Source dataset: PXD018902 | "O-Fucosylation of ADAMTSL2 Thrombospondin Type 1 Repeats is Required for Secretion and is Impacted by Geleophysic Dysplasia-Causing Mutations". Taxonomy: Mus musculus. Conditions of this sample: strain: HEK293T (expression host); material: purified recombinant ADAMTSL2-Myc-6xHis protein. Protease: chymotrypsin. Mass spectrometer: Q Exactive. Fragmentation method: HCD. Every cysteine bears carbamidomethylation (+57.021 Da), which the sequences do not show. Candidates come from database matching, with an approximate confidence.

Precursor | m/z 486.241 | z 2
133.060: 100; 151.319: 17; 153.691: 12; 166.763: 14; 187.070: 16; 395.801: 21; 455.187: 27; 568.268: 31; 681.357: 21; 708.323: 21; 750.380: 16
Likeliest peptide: TSHELLSAN
Probability: 99%
Modifications: none
Monoisotopic mass: 970.4720 Da
Intensity explained: 71%
Bond coverage: 4 of 8
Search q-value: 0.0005
Taxon: Mus musculus
Measured neutral mass: 970.467 Da
Order taken from the database: T1-E4, S7-A8
Assignments: {"133.060": "y1 +N", "455.187": "b4", "568.268": "b5 +L", "681.357": "b6 +L", "187.070": "y2-NH3", "750.380": "b7-H2O"}